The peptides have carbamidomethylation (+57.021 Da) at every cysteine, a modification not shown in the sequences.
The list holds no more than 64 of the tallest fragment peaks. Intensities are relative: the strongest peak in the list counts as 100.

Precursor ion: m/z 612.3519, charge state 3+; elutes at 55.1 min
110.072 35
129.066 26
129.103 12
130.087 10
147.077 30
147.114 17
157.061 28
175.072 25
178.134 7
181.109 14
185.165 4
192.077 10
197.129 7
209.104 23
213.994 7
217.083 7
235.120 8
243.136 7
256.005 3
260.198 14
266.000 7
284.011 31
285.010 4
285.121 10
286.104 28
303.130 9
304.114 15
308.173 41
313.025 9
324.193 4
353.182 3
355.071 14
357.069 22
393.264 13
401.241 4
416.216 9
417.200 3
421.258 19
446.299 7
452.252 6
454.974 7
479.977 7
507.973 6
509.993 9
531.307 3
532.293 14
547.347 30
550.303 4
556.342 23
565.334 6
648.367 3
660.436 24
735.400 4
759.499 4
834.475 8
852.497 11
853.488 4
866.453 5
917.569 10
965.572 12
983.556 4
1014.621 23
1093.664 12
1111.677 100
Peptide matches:
- SSQLVAHPPGTVITSVIK selected as M+1 [85%]
PTMs: none; Calculated mass: 1833.0360 Da; Bonds covered: 12 of 17; Source protein: ETS-related transcription factor Elf-1 (ELF1, P32519); Taxon: Homo sapiens; Order not shown by the fragments: V5-H7, G10-T11, S15-V16
Fragment matches:
110.072 35 imm H
129.066 26 ?
129.103 12 y1-H2O
130.087 10 y1-NH3
147.077 30 a2
147.114 17 y1
157.061 28 b2-H2O
175.072 25 b2
178.134 7 ?
181.109 14 internal AH-CO
185.165 4 ?
192.077 10 ?
197.129 7 ?
209.104 23 internal AH
213.994 7 ?
217.083 7 ?
235.120 8 internal HP
243.136 7 ?
256.005 3 ?
260.198 14 y2
266.000 7 ?
284.011 31 ?
285.010 4 ?
285.121 10 b3-H2O
286.104 28 b3-NH3
303.130 9 b3
304.114 15 ?
308.173 41 internal VAH
313.025 9 ?
324.193 4 ?
353.182 3 internal PPGT
355.071 14 ?
357.069 22 ?
393.264 13 ?
401.241 4 internal VITS
416.216 9 b4
417.200 3 ?
421.258 19 internal LVAH
446.299 7 y4
452.252 6 internal PPGTV
454.974 7 ?
479.977 7 ?
507.973 6 ?
509.993 9 ?
531.307 3 ?
532.293 14 ?
547.347 30 y5
550.303 4 ?
556.342 23 y11++
565.334 6 internal PPGTVI
648.367 3 ?
660.436 24 y6
735.400 4 ?
759.499 4 y7
834.475 8 ?
852.497 11 ?
853.488 4 ?
866.453 5 ?
917.569 10 y9
965.572 12 ?
983.556 4 ?
1014.621 23 y10
1093.664 12 y11-H2O
1111.677 100 y11

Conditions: Species: Homo sapiens. Proteolysis: trypsin. The fragmentation method was HCD.